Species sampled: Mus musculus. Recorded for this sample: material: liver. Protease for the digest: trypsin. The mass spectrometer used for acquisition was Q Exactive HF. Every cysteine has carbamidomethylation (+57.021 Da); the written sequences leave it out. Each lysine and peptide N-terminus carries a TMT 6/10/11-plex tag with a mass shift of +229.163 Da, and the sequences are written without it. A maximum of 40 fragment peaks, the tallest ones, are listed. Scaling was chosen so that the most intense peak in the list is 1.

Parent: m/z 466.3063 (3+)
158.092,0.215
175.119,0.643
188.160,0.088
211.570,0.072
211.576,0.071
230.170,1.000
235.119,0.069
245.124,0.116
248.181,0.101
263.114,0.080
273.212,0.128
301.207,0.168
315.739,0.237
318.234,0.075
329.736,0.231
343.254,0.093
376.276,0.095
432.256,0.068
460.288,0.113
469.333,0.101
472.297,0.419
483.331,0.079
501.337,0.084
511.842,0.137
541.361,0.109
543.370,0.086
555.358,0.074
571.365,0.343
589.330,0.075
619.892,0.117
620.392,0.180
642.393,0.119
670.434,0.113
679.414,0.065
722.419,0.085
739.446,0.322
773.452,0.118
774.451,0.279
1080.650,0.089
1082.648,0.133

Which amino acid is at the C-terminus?
R = arginine.

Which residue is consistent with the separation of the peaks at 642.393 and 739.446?
The step is 97.053; proline (P) has residue mass 97.053 and matches it.

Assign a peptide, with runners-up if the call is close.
{"AKPPLGSLR": "high"}

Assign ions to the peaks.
[(158.092, "y1-NH3"), (175.119, "y1"), (230.170, "cleaved tag"), (273.212, "a1"), (301.207, "b1"), (329.736, "b2²⁺"), (432.256, "y4"), (483.331, "b5²⁺"), (511.842, "b6²⁺"), (555.358, "b7²⁺"), (642.393, "y6"), (722.419, "y7-NH3"), (739.446, "y7")]

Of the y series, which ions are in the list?
y1, y4, y6 and y7.